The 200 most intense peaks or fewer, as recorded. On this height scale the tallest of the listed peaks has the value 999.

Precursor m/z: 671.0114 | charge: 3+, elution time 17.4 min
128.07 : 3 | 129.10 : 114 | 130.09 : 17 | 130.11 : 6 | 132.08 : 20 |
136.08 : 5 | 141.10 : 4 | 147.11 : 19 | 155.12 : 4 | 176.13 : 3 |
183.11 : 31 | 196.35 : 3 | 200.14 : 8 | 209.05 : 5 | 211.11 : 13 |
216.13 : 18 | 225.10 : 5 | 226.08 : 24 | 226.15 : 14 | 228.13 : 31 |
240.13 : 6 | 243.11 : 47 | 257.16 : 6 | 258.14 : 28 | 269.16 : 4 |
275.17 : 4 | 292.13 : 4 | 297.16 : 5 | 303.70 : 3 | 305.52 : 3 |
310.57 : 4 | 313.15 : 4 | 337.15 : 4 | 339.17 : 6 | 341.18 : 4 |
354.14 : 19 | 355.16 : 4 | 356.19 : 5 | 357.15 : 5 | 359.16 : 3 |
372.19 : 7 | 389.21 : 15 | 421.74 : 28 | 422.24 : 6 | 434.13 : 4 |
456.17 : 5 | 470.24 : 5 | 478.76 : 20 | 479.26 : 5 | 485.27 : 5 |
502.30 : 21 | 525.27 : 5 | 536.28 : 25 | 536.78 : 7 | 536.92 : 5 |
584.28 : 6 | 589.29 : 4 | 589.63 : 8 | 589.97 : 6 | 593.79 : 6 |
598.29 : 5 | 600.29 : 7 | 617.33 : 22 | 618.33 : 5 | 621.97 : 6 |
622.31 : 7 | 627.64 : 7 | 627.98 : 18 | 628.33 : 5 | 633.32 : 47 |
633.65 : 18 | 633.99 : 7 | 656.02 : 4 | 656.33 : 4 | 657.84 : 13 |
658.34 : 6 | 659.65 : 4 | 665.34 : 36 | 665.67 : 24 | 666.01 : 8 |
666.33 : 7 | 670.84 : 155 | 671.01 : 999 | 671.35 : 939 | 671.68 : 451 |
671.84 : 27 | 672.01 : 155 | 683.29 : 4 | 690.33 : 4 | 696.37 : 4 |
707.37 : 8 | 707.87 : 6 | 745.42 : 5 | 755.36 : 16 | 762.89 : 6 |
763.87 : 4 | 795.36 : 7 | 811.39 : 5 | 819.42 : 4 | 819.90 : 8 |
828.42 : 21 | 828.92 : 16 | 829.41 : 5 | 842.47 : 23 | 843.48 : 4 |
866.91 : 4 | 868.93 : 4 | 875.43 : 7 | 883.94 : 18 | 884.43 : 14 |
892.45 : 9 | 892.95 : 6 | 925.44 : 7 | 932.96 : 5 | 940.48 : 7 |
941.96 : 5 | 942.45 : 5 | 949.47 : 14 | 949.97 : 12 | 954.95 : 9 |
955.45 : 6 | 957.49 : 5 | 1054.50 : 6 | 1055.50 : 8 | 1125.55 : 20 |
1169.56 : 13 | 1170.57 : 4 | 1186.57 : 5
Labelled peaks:
| m/z | ion |
|---|---|
| 147.11 | y(1) |
| 275.17 | y(2) |
| 389.21 | y(3) |
| 502.30 | y(4) |
| 617.33 | y(5) |
| 745.42 | y(6) |
| 842.47 | y(7) |
| 421.74 | y(7)^2 |
| 478.76 | y(8)^2 |
| 536.28 | y(9)^2 |
| 1186.57 | y(10) |
| 593.79 | y(10)^2 |
| 657.84 | y(11)^2 |
| 707.37 | y(12)^2 |
| 828.42 | y(14)^2 |
| 892.45 | y(15)^2 |
| 949.47 | y(16)^2 |
| 633.32 | y(16)^3 |
| 228.13 | b(2) |
| 356.19 | b(3) |
| 470.24 | b(4) |
| 598.29 | b(5) |
| 940.48 | b(8) |
| 1055.50 | b(9) |
| 1169.56 | b(10) |
| 755.36 | b(13)^2 |
| 868.93 | b(15)^2 |
| 932.96 | b(16)^2 |
| 129.10 | y(1)-H2O |
| 130.09 | y(1)-NH3 |
| 257.16 | y(2)-H2O |
| 258.14 | y(2)-NH3 |
| 372.19 | y(3)-NH3 |
| 485.27 | y(4)-NH3 |
| 600.29 | y(5)-NH3 |
| 1054.50 | y(9)-NH3 |
| 762.89 | y(13)-NH3^2 |
| 819.42 | y(14)-H2O^2 |
| 819.90 | y(14)-NH3^2 |
| 883.94 | y(15)-NH3^2 |
| 211.11 | b(2)-NH3 |
| 339.17 | b(3)-NH3 |
| 200.14 | a(2) |
| 665.34 | precursor-NH3^3 |
| 671.01 | precursor^3 |
| 226.15 | internal PK |
| 243.11 | internal NQ |
| 341.18 | internal PKD |
| 357.15 | internal NQN |
| 696.37 | internal PKDLNQ |
| 130.11 | y(1)-H2O M+1 |
| 422.24 | y(7)^2 M+1 |
| 479.26 | y(8)^2 M+1 |
| 536.78 | y(9)^2 M+1 |
| 618.33 | y(5) M+1 |
| 633.65 | y(16)^3 M+1 |
| 633.99 | y(16)^3 M+2 |
| 658.34 | y(11)^2 M+1 |
| 665.67 | precursor-NH3^3 M+1 |
| 666.01 | precursor-NH3^3 M+2 |
| 671.35 | precursor^3 M+1 |
| 671.68 | precursor^3 M+2 |
| 672.01 | precursor^3 M+3 |
| 707.87 | y(12)^2 M+1 |
| 828.92 | y(14)^2 M+1 |
| 884.43 | y(15)-NH3^2 M+1 |
| 892.95 | y(15)^2 M+1 |
| 949.97 | y(16)^2 M+1 |
| 1170.57 | b(10) M+1 |
Best match: INQNQVKDDNPKDLNQK
Est. probability: 99%
Mass error: -0.3 ppm; Bond coverage: 16 of 16; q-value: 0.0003; Source protein: Nuclear pore protein (nup62, Q86IX4); Protein positions: 653-669; Observed mass: 2010.012 Da; Order not fixed by the main ion series: none

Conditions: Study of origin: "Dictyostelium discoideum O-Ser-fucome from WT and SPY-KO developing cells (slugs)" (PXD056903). Species sampled: Dictyostelium discoideum. Sample details: strain: AX3; genotype: wild type; treatment: immunoprecipitation with anti-O-Ser-fucose antibody; extract: anti-FOS immunoprecipitate. Cleavage enzyme: trypsin. MS/MS on Q Exactive Plus, fragmentation by HCD.